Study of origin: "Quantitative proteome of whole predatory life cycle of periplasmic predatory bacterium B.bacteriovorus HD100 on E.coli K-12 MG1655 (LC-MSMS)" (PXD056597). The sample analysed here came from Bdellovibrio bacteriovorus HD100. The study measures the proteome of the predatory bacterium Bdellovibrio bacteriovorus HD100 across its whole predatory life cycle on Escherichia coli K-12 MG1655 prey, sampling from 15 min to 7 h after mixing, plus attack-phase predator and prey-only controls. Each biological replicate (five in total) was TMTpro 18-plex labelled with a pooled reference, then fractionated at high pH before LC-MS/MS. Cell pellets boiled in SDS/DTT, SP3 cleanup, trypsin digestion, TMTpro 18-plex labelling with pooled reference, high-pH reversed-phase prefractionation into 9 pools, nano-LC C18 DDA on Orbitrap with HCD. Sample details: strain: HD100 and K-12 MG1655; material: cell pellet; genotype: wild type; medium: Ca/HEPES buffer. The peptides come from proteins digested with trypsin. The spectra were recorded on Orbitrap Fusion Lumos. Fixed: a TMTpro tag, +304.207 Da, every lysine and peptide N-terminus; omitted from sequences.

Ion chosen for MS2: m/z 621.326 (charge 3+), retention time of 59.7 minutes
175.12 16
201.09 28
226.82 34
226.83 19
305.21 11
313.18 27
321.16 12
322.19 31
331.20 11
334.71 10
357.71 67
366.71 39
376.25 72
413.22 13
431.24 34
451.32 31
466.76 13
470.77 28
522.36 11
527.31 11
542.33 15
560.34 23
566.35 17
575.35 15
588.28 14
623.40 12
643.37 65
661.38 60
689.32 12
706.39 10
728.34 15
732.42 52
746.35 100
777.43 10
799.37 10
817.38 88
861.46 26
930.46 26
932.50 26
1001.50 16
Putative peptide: APSTAEALAGTSYYR
Probability: 99%
Mods: only the fixed ones
Intensity explained: 63%
Bonds covered: 11 of 14
From protein: Uncharacterized protein (Bd0173, Q6MRB7)
Observed mass: 1860.956 Da
Fragment matches: y6 (746.35), y7 (817.38), b1 (376.25), b4-H2O (643.37), b4 (661.38), b5 (732.42), internal AE (201.09), internal ALAG (313.18), b6 (861.46), b7 (932.50), y8 (930.46), b3 (560.34), y1 (175.12), y9 (1001.50), b3-H2O (542.33), y6-H2O (728.34), y4 (588.28), y5 (689.32), y2-NH3 (321.16), intact tag (305.21), y7-H2O (799.37)